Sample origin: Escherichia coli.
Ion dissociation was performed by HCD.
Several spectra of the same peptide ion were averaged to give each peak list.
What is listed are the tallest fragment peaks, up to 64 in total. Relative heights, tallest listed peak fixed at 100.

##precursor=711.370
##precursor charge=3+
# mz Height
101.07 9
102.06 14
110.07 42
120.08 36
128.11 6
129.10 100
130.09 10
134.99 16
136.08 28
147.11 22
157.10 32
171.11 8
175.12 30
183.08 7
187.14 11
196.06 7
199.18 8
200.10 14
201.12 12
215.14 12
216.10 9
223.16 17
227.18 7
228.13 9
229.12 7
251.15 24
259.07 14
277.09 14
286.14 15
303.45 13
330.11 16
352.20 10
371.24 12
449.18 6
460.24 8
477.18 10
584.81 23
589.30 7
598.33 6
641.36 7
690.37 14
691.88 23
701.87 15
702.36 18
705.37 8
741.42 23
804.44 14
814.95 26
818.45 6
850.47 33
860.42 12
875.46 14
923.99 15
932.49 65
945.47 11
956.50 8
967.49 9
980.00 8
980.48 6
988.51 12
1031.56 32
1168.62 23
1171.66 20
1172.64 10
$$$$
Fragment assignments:
175.12  y1 +R
371.24  y3 +PV
804.44  y7
932.49  y9 +GA
1031.56  y10 +V
1168.62  y11 +H
584.81  y11++
641.36  y12++ +L
691.88  y13++ +T
741.42  y14++ +V
814.95  y15++ +F
850.47  y16++ +A
923.99  y17++ +M[Oxidation]
988.51  y18++ +E
157.10  b2 +GV
286.14  b3 +E
956.50  y18-CH4SO++
980.00  y18-NH3++
129.10  a2
705.37  precursor-H2O+++
187.14  TL-CO internal
201.12  VT internal
215.14  TL internal
223.16  LH-CO internal
228.13  VGA internal
229.12  VE internal
251.15  LH internal
259.07  EM[Oxidation]-H2O internal
277.09  EM[Oxidation] internal
352.20  TLH internal
101.07  immonium Q
102.06  immonium E
110.07  immonium H
120.08  immonium F
Call: GVEM[Oxidation]AFVTLHVGAGTFQPVR
Assignment confidence: 99%
Modified residues: oxidation on M4
Monoisotopic mass: 2131.0884 Da
Matched intensity: 68%
Protein: S-adenosylmethionine:tRNA ribosyltransferase-isomerase (queA, P0A7F9)
Residues: 197-216